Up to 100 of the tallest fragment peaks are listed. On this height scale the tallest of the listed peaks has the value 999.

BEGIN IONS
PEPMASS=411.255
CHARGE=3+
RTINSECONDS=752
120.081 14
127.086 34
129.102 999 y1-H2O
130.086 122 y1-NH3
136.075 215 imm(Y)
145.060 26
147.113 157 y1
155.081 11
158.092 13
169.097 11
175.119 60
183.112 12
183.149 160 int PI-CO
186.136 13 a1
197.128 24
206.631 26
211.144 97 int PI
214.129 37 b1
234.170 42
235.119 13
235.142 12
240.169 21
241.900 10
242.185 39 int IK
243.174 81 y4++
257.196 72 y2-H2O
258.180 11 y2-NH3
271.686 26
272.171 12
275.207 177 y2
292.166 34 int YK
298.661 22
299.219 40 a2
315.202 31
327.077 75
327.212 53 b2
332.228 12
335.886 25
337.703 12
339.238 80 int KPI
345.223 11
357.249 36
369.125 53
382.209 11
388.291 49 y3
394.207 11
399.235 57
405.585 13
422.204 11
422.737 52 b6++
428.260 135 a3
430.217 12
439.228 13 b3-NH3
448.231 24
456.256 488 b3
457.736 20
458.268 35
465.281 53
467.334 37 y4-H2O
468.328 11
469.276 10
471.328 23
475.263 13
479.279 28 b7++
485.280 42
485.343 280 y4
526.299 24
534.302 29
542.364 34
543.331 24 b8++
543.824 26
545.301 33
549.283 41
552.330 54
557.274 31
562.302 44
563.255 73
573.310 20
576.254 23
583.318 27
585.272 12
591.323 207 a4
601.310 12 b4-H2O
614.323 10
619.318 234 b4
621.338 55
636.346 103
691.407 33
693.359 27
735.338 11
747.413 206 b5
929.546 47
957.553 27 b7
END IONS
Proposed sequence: [Carbamidomethyl]-RLEYKPIKK
Match confidence: high
Modifications: carbamidomethylation on the N-terminus; Calculated monoisotopic mass: 1230.7448 Da; Intensity explained: 71%; Bond coverage: 8 of 8; Measured neutral mass: 1230.743 Da; Residues whose order the peaks leave open: none

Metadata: In terms of species, the sample is from Homo sapiens. Recorded for this sample: strain: Flp-In 293 T-REx; material: cells; genotype: BirA*-GR3KR SUMOylation-deficient glucocorticoid receptor (K277,293,703R), tetracycline-inducible; treatment: dexamethasone; time: 6 h; extract: Strep-Tactin biotin pull-down. Digest: trypsin. MS2 spectra: HCD, acquired on LTQ Orbitrap Elite.